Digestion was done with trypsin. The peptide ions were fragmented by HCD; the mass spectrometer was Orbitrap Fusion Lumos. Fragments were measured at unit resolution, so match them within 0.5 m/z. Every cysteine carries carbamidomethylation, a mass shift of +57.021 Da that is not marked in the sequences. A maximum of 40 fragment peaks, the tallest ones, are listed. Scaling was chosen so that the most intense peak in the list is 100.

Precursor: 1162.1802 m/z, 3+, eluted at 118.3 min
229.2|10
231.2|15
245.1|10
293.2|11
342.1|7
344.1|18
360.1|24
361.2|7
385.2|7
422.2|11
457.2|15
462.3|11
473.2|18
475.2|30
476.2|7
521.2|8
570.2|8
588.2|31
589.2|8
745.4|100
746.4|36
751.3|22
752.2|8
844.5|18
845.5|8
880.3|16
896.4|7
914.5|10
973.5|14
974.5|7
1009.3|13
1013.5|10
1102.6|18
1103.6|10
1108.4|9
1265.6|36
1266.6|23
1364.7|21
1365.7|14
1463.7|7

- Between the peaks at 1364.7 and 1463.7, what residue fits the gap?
  Gap: 99.0 | Match: valine (V) | Residue mass: 99.1

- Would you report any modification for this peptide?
  Reportable modification: yes; acetylation on the N-terminus.

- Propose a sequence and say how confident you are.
  [Acetyl]-ADDEDYEEVVEYYTEEVVYEEVPGETITK
Confidence: 99%

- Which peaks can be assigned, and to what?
  229.2  b2
231.2  y2-NH3
344.1  b3
462.3  y4
473.2  b4
570.2  b5-H2O
588.2  b5
589.2  b5 13C
745.4  y7
746.4  y7 13C
751.3  b6
752.2  b6 13C
844.5  y8
845.5  y8 13C
880.3  b7
973.5  y9
974.5  y9 13C
1009.3  b8
1102.6  y10
1103.6  y10 13C
1108.4  b9
1265.6  y11
1266.6  y11 13C
1364.7  y12
1365.7  y12 13C
1463.7  y13

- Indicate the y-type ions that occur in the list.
  y4, y7, y8, y9, y10, y11, y12 and y13.

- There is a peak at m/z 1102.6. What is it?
  You are looking at y10 at m/z 1102.6, which corresponds to the last 10 residues (EEVPGETITK), charge 1+.

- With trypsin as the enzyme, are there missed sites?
  Missed cleavages: none.

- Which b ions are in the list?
  b2, b3, b4, b5, b6, b7, b8 and b9.